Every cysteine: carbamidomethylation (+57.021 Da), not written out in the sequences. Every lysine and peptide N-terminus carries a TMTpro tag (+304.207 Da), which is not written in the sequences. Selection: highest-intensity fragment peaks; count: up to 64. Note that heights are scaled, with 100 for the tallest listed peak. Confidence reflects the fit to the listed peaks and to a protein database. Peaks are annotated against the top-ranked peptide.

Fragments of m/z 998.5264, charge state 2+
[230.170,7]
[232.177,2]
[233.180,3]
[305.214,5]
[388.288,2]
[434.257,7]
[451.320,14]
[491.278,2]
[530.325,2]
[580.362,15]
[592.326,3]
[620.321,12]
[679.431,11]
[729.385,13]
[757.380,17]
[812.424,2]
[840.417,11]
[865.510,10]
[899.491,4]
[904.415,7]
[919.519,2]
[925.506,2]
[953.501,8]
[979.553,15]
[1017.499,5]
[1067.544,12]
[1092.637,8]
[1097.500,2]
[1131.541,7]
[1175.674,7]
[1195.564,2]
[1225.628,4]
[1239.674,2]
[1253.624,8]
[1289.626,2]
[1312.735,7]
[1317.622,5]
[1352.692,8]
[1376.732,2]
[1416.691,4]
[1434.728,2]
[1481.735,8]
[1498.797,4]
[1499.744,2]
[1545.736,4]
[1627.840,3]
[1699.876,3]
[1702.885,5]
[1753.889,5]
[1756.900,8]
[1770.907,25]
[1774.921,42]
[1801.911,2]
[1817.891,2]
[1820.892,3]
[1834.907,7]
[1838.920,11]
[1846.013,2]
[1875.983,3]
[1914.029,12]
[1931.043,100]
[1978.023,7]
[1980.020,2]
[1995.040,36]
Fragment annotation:
mz,ion
757.380,b4
580.362,y2
979.553,y5
451.320,y1
729.385,a4
1067.544,b7-CH4SO
620.321,b3
679.431,y3
840.417,b5-CH4SO
865.510,y4
1481.735,b10-CH4SO
1352.692,b9-CH4SO
1253.624,b8-CH4SO
1092.637,y6
953.501,b6-CH4SO
434.257,b1
1131.541,b7
904.415,b5
1175.674,y7-CH4SO
1312.735,y8-CH4SO
1017.499,b6
1317.622,b8
305.214,intact tag
1498.797,y10-CH4SO
1416.691,b9
1545.736,b10
592.326,a3
1289.626,a8
1376.732,y8
1239.674,y7
491.278,b2
Plausible peptides:
1) EGEHM[Oxidation]INWVEK - 0.99
PTMs: oxidation on M5
Molecular formula: C76[13C]14H140N18[15N]4O26S
Error: +0.1 ppm
Intensity explained: 43%
Residues the ladder does not order: none

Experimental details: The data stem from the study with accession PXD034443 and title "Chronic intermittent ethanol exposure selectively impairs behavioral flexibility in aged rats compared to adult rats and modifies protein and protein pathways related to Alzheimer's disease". Source species: Rattus norvegicus. Sample conditions: material: hippocampus; time: aged (70 weeks old at start); tmt mix: ethanol gavage and water gavage rats; fraction: 19. Enzyme used for proteolysis: trypsin. The experiment used Q Exactive HF as its mass spectrometer.